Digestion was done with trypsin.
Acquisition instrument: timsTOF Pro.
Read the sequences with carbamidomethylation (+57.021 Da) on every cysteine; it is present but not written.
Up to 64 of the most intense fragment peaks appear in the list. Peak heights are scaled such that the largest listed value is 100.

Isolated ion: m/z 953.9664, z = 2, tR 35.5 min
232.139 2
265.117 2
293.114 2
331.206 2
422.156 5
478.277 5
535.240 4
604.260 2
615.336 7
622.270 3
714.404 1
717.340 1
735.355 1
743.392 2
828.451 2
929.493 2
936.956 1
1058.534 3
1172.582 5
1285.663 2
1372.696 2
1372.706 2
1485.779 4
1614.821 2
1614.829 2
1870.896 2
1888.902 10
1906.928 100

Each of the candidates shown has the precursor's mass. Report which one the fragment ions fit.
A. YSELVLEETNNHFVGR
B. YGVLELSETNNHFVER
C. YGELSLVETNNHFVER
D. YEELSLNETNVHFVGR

D (YEELSLNETNVHFVGR).

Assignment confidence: high, 99%
Identified fragments:
m/z 232.139: y2
m/z 331.206: y3
m/z 478.277: y4
m/z 615.336: y5
m/z 714.404: y6
m/z 828.451: y7
m/z 929.493: y8
m/z 1058.534: y9
m/z 1172.582: y10
m/z 1285.663: y11
m/z 1372.696: y12
m/z 1485.779: y13
m/z 743.392: y13 2+
m/z 1614.821: y14
m/z 293.114: b2
m/z 422.156: b3
m/z 535.240: b4
m/z 622.270: b5
m/z 735.355: b6
m/z 604.260: b5-H2O
m/z 717.340: b6-H2O
m/z 265.117: a2
m/z 1906.928: prec